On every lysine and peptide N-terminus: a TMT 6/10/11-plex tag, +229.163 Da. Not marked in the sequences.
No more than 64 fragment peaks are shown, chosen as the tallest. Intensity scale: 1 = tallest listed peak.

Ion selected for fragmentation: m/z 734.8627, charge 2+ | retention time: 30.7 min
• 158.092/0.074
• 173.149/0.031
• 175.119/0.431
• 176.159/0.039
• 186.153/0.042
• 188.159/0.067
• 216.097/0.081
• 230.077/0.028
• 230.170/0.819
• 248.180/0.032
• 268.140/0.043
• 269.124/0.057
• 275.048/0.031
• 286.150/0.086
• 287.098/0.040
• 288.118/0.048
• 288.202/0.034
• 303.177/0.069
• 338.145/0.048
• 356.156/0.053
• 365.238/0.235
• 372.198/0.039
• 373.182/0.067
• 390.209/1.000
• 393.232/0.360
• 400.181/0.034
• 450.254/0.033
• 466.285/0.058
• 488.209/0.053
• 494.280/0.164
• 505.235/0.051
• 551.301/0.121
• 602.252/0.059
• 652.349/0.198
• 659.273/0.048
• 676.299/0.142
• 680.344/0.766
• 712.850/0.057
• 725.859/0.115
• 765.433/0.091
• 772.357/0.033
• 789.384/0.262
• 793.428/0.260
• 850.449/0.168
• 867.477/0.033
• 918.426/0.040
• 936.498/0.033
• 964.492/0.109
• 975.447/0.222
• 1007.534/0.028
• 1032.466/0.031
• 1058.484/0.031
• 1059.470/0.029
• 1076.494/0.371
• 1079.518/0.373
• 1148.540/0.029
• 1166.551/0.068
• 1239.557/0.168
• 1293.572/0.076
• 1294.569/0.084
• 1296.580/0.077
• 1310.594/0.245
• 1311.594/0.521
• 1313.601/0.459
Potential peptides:
1. YTGEIGNDSQR, probability 0.99
Mods: only the fixed ones
Error: -3.3 ppm
Share of listed intensity explained: 76%
Bonds covered: 10 of 10
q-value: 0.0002
Observed mass: 1467.711 Da
Order taken from the database: none
Peak annotations: 158.09 is y1-NH3+; 175.12 is y1+; 216.10 is int SQ; 230.08 is int ND; 230.17 is cleaved tag; 286.15 is y2-NH3+; 287.10 is int GND; 288.12 is int TGE; 303.18 is y2+; 365.24 is a1+; 372.20 is y3-H2O+; 373.18 is y3-NH3+; 390.21 is y3+; 393.23 is b1+; 400.18 is int IGND; 466.29 is a2+; 488.21 is y4-NH3+; 494.28 is b2+; 505.24 is y4+; 551.30 is b3+; 602.25 is y5-NH3+; 652.35 is a4+; 659.27 is y6-NH3+; 676.30 is y6+; 680.34 is b4+; 725.86 is precursor-H2O++; 765.43 is a5+; 772.36 is y7-NH3+; 789.38 is y7+; 793.43 is b5+; 850.45 is b6+; 918.43 is y8+; 936.50 is a7+; 964.49 is b7+; 975.45 is y9+; 1058.48 is y10-H2O+; 1059.47 is y10-NH3+; 1076.49 is y10+; 1079.52 is b8+; 1148.54 is b9-H2O+; 1166.55 is b9+

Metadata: The material is from Drosophila melanogaster. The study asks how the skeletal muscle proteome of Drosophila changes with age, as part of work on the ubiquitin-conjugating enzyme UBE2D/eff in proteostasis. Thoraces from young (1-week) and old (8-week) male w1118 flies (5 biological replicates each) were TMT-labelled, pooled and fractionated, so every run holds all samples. Recorded for this sample: run type: fraction series; strain: w1118; material: thorax (skeletal muscle), male; mixed conditions: age 1 week and 8 weeks; fraction: 5. Digestion was done with trypsin. The instrument in this experiment was Orbitrap Fusion; ions were fragmented by HCD.